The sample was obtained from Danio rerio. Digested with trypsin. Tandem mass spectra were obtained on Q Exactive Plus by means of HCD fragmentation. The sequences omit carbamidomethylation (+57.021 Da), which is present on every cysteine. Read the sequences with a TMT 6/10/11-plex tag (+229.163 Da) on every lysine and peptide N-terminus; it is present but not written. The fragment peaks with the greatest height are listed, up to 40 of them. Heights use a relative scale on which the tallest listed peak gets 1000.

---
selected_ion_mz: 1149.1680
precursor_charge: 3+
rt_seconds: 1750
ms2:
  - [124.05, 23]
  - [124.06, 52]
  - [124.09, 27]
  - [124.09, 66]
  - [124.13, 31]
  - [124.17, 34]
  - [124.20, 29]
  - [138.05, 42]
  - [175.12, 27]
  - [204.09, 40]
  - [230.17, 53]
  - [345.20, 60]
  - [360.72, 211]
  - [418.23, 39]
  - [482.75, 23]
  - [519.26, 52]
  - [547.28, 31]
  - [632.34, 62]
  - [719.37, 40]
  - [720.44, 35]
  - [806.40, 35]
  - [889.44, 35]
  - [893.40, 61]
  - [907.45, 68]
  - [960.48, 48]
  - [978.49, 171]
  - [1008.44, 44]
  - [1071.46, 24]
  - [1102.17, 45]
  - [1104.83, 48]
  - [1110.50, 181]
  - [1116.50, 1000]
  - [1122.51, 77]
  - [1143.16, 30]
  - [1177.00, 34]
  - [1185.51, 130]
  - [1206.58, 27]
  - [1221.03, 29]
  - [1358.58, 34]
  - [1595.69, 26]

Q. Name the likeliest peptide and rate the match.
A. DSSISSTAPMGS[Phospho]TESCNTTEEEDMKGR [0.90]

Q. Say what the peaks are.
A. 175.12 y1, 720.44 y4, 360.72 y4++, 418.23 y5++, 482.75 y6++, 547.28 y7++, 893.40 y13++, 1008.44 y15++, 345.20 b1, 519.26 b3, 632.34 b4, 719.37 b5, 806.40 b6, 907.45 b7, 978.49 b8, 1206.58 b10, 1071.46 y17-H3PO4++, 1185.51 y19-H3PO4++, 1221.03 y20-H3PO4++, 1358.58 y23-H3PO4++, 889.44 b7-H2O, 960.48 b8-H2O, 1116.50 prec-H3PO4+++, 1143.16 prec-H2O+++, 230.17 tag ion

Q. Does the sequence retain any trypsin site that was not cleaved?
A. 1, namely after K25.

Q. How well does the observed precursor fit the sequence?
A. The theoretical value, m/z 1149.1664, yields a relative error of +1.4 ppm.

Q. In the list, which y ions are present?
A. y1, y4, y5, y6, y7, y13 and y15.

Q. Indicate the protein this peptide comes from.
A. calcium/calmodulin-dependent protein kinase (camk2g2, A0A8M9QFW0), residues 367 to 393.